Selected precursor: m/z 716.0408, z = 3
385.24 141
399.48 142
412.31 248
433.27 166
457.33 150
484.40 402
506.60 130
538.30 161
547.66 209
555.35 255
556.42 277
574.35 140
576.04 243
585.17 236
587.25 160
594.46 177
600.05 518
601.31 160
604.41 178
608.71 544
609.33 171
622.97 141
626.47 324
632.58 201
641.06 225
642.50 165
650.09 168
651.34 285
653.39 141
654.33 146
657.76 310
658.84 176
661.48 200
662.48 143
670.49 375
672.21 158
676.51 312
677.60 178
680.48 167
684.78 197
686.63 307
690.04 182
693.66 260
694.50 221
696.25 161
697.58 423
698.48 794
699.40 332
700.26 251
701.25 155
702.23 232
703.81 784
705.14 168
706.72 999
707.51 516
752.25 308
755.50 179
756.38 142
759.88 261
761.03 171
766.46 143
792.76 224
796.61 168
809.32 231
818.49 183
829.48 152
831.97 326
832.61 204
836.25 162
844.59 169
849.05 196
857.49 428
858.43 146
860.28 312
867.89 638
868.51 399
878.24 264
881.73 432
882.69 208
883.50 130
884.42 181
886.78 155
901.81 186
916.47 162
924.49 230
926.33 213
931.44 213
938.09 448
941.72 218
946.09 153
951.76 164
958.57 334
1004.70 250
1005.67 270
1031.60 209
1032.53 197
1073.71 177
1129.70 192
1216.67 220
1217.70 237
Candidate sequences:
1. NLALC[Trioxidation]PANHAPLQEAAVIPR [0.85]
2. another sequence or form [0.15]
PTMs: trioxidation on C5
Elemental formula: C92H152N28O29S
Precursor error: +0.2 ppm
Share of listed intensity explained: 20%
Cleavages seen: 13 of 19
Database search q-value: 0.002
Order not fixed by the main ion series: N1-A3, P6-N8, H9-A10, P19-R20
Annotated peaks:
385.24 → y3 +IPR
484.40 → y4 +V
555.35 → y5 +A
626.47 → y6 +A
755.50 → y7 +E
547.66 → y10 2+ +PLQ
651.34 → y12 2+ +HA
792.76 → y15 2+ +PAN
867.89 → y16 2+ +C[Trioxidation]
924.49 → y17 2+ +L
412.31 → b4
576.04 → b11 2+
632.58 → b12 2+ +L
696.25 → b13 2+ +Q
796.61 → b15 2+ +EA
831.97 → b16 2+ +A
881.73 → b17 2+ +V
938.09 → b18 2+ +I

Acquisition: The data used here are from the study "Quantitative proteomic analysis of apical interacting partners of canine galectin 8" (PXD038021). Sample from Canis lupus familiaris. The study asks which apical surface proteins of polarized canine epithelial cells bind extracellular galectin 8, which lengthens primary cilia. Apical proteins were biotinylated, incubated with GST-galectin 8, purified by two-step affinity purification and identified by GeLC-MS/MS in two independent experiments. Experimental condition: treatment: GST-galectin 8 pull-down; extract: apical biotinylation and two-step affinity purification. Protease for the digest: trypsin. Fragmentation was carried out by CID, with LTQ Orbitrap Elite as the instrument. MS2 resolution: low (0.5 m/z tolerance).